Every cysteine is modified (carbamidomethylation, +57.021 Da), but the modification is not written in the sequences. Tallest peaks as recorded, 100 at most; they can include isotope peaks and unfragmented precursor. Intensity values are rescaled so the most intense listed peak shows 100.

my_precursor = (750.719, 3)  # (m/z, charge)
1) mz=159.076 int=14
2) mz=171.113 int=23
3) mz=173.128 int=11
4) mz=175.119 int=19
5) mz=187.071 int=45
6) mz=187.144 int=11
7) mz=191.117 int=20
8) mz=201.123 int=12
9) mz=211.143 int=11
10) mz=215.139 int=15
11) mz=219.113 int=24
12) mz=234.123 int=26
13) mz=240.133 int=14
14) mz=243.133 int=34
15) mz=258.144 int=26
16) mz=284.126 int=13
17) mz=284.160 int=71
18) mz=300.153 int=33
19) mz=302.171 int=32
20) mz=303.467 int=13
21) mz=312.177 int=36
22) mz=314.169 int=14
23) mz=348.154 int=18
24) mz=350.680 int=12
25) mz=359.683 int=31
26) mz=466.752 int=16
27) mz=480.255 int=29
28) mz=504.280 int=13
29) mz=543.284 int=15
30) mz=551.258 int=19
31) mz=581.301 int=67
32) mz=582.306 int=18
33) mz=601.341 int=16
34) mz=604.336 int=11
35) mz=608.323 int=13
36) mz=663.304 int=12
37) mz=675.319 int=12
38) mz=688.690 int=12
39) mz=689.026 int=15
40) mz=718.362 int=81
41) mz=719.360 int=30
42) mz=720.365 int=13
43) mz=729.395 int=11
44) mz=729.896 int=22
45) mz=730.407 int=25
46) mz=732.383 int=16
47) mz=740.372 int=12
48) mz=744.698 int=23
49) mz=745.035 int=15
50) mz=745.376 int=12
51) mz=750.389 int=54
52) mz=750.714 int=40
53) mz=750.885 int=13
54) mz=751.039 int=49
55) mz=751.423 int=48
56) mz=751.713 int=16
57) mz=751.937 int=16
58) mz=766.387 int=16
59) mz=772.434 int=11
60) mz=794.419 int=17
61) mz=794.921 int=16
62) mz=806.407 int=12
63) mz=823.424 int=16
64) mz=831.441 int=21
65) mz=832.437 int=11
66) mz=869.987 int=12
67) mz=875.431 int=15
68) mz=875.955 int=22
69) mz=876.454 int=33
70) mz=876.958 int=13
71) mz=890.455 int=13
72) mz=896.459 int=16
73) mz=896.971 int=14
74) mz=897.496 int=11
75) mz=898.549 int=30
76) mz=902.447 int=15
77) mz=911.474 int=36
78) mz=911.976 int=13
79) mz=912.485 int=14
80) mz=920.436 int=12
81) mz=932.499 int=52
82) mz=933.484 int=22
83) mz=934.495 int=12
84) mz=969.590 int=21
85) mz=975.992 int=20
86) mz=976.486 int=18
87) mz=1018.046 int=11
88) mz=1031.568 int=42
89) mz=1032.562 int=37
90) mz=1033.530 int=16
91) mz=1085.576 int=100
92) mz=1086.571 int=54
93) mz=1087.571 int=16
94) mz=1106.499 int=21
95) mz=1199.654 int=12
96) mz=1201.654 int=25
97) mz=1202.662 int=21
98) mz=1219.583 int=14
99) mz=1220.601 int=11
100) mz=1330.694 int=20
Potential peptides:
#1 GELEAYEKEGIVTLHTAFSR - confident
Calculated monoisotopic mass: 2249.1328 Da
Share of listed intensity explained: 45%
Source protein: Bifunctional cytochrome P450/NADPH--P450 reductase (BATR1942_01195, A0ABN3Z921)
Protein's organism: Bacillus atrophaeus
Order not shown by the fragments: G1-E2, A17-S19
Explained peaks: 175.119 y1; 480.255 y4; 581.301 y5; 718.362 y6; 359.683 y6^2; 831.441 y7; 932.499 y8; 466.752 y8^2; 1031.568 y9; 1201.654 y11; 601.341 y11^2; 1330.694 y12; 729.896 y13^2; 794.419 y14^2; 875.955 y15^2; 911.474 y16^2; 975.992 y17^2; 688.690 y18^3; 187.071 b2; 300.153 b3; 663.304 b6; 920.436 b8; 1106.499 b10; 1219.583 b11; 350.680 y6-18^2; 159.076 a2; 744.698 precursor-18^3; 750.714 precursor^3; 314.169 int. LEA; 582.306 y5 M+1; 689.026 y18^3 M+1; 719.360 y6 M+1; 720.365 y6 M+2; 745.035 precursor-18^3 M+1; 745.376 precursor-18^3 M+2; 794.921 y14^2 M+1; 832.437 y7 M+1; 876.454 y15^2 M+1; 876.958 y15^2 M+2; 911.976 y16^2 M+1; 912.485 y16^2 M+2; 976.486 y17^2 M+1; 1202.662 y11 M+1

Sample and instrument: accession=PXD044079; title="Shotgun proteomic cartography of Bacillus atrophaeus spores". Sample organism: Bacillus atrophaeus ATCC 9372. Sample details: strain: ATCC 9372; material: spores; extract: SDS-PAGE single band, trypsin digest. Peptides were produced with trypsin as the protease. The measurements were made on Q Exactive HF.